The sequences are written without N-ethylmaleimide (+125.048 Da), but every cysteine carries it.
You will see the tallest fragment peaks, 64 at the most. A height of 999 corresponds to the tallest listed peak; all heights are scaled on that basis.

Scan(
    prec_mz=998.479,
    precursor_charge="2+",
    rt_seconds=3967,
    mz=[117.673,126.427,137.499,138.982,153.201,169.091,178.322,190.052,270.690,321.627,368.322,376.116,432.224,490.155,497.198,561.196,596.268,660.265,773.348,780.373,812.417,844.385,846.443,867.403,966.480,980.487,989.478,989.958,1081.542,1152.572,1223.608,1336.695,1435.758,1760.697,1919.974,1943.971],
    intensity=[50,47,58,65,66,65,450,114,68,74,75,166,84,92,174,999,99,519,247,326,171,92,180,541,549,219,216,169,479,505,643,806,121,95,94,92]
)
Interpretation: [Acetyl]-M[Oxidation]DANAVLAATLSPNHQER
Confidence in the match: very strong, 99%
Molecular formula: C82H134N26O30S
Backbone bonds with an ion: 12 of 17
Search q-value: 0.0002
Neutral mass: 1994.943 Da
Residues the ladder does not order: P13-R18
Peak assignments: 780.373: y6 | 867.403: y7 | 980.487: y8 | 1081.542: y9 | 1152.572: y10 | 1223.608: y11 | 1336.695: y12 | 1435.758: y13 | 846.443: y16 2+ | 190.052: b1 | 376.116: b3 | 490.155: b4 | 561.196: b5 | 660.265: b6 | 773.348: b7 | 844.385: b8 | 497.198: b5-CH4SO | 596.268: b6-CH4SO | 966.480: p-CH4SO 2+ | 989.478: p-H2O 2+ | 989.958: p-NH3 2+

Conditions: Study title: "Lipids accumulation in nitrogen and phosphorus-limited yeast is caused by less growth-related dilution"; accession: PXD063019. The study's record names Yarrowia lipolytica and Rhodotorula toruloides. The sample: strain: IFO0880; material: cells; method: label-free data-dependent acquisition, Orbitrap Fusion Lumos. Proteins were digested with trypsin. How were the ions fragmented? By HCD.